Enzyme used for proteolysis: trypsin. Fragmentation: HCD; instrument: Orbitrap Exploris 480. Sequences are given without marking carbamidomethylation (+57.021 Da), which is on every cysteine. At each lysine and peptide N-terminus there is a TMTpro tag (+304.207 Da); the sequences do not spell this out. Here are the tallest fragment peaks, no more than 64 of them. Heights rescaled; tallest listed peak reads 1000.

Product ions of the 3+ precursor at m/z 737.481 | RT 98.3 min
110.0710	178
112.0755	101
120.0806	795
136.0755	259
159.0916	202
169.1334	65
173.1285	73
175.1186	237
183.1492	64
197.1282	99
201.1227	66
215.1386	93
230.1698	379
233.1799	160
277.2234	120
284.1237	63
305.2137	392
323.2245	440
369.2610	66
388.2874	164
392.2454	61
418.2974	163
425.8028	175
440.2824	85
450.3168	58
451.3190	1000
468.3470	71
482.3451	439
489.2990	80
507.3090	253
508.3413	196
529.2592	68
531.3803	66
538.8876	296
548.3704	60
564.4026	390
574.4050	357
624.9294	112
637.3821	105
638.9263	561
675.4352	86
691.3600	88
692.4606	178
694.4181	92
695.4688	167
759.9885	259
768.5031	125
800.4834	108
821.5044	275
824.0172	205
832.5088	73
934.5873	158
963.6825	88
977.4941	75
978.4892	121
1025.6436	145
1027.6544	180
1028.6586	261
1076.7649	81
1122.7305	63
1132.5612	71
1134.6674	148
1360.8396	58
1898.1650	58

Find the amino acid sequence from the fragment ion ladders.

Precursor at m/z 737.481 and 3+, hence neutral mass 2209.421 Da.

y-ion series, C-terminus onward, starting at 19.018 (water plus a proton):
y1 451.3190: +432.3012 = K(+304.21)
y2 564.4026: +113.0836 = L/I
y3 692.4606: +128.0580 = Q
y4 821.5044: +129.0438 = E
y5 934.5873: +113.0829 = L/I
y7 1134.6674: +200.0801 = a gap, perhaps A + E
y9 1360.8396: +226.1722 = tentatively L/I + L/I
Interval from the last y ion to the full peptide (MH+): 849.59 = a gap, perhaps K(+304.21) + L/I, after taking off the terminal +304.21

In the b series, reading runs from the N-terminus and begins at a proton (1.007):
b 963.6825: +962.6752 = a stretch of undetermined residues
b 1076.7649: +113.0824 = L/I

Between the cleavages of b 963.6825 and y 1360.8396, by the precursor mass: 113.09 = L/I

That gives {849.59}LL{200.0801}LEQLK; these steps do not settle the rest. Mass does not tell L from I, so L stands for either.

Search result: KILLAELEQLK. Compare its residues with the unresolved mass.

(tmtpro)-K(tmtpro)I weighs 849.593, for the gap of 849.59.
AE weighs 200.080, for the gap of 200.0801.
The peptide's calculated mass is 2209.423 Da.

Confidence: 0.99
Peak labels:
ion	m/z
y1	451.32
y2	564.40
y3	692.46
y4	821.50
y5	934.59
y7	1134.67
y9	1360.84
b1(2+)	369.26
b2(2+)	425.80
b3	963.68
b3(2+)	482.35
b4	1076.76
b4(2+)	538.89
b5(2+)	574.41
b6(2+)	638.93
b7(2+)	695.47
b8(2+)	759.99
b9(2+)	824.02
y3-17	675.44
intact tag	305.21